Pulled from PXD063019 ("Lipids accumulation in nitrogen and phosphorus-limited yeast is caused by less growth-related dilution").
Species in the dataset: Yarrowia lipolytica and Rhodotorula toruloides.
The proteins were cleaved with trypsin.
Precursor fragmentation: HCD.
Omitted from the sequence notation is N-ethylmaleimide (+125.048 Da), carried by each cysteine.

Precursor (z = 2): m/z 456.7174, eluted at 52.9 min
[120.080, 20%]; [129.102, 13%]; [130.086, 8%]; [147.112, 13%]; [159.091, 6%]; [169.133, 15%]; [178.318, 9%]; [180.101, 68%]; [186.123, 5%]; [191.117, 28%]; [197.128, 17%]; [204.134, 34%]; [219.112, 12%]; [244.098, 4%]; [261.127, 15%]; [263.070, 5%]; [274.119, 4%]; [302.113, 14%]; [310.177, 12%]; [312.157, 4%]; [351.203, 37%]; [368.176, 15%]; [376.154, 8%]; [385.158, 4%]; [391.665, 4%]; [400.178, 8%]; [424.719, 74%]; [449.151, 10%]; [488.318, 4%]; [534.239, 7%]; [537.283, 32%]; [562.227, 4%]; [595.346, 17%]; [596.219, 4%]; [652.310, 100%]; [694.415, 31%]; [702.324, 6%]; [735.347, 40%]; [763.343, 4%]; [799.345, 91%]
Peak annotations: 147.112 is y1 +K, 204.134 is y2 +G, 351.203 is y3 +F, 537.283 is y4 +W, 652.310 is y5 +D, 799.345 is y6 +M[Oxidation], 400.178 is y6++, 261.127 is b2 +LM[Oxidation], 376.154 is b3 +D, 129.102 is y1-H2O, 130.086 is y1-NH3, 186.123 is y2-H2O, 735.347 is y6-CH4SO, 368.176 is y6-CH4SO++, 391.665 is y6-NH3++, 197.128 is b2-CH4SO, 312.157 is b3-CH4SO, 702.324 is b6-CH4SO, 424.719 is parent-CH4SO++, 263.070 is internal M[Oxidation]D, 274.119 is internal DW-CO, 302.113 is internal DW, 449.151 is internal M[Oxidation]DW, 596.219 is internal M[Oxidation]DWF, 120.080 is imm F, 159.091 is imm W
Rank 1: LM[Oxidation]DWFGK - very strong
Theoretical neutral mass: 911.4211 Da; Error: -1.0 ppm; Share of listed intensity explained: 73%; Measured neutral mass: 911.420 Da